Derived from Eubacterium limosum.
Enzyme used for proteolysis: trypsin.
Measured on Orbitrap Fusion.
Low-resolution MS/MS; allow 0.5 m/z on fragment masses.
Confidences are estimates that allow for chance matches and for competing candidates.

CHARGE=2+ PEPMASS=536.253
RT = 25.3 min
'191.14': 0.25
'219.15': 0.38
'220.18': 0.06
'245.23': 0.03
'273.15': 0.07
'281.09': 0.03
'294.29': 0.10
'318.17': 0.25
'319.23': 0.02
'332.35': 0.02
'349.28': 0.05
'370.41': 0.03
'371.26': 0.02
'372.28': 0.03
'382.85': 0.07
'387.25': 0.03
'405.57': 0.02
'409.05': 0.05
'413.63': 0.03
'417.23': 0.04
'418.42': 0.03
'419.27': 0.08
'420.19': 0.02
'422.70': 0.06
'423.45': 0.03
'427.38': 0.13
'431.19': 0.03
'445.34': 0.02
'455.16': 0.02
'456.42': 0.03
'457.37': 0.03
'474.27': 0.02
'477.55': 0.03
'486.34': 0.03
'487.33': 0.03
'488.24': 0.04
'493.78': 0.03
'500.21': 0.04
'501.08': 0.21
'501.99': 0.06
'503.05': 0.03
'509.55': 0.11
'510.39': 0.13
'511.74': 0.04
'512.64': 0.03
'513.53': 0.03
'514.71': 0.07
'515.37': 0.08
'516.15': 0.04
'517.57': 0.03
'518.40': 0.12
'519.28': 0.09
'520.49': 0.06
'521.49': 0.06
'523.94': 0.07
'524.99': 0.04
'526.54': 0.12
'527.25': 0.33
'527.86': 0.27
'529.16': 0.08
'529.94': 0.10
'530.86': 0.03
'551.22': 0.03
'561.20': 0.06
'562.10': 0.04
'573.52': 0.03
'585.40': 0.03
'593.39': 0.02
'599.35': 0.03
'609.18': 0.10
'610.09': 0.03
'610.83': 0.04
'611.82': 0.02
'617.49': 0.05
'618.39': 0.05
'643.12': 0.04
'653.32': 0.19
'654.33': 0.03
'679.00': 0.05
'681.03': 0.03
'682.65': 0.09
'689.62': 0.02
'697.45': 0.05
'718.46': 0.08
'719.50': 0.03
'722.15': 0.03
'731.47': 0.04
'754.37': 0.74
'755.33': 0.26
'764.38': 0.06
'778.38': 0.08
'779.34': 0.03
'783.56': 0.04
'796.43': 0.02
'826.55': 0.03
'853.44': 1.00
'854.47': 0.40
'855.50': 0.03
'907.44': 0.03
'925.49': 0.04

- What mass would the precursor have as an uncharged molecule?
  1070.491 Da [(m/z − 1.00728) × 2].

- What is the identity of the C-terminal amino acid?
  K (lysine).

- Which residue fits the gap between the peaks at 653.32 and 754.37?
  Observed difference: 101.05. Matching residue: threonine (T). Residue mass: 101.05.

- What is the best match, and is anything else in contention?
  {"AFVTDEDFK": "very strong"}

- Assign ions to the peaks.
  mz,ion
294.29,y2
653.32,y5
754.37,y6
853.44,y7
427.38,y7++
501.08,y8++
219.15,b2
318.17,b3
419.27,b4
778.38,b7
925.49,b8
907.44,b8-H2O
191.14,a2
527.25,parent-H2O++
420.19,b4 isotope
654.33,y5 isotope
755.33,y6 isotope
779.34,b7 isotope
854.47,y7 isotope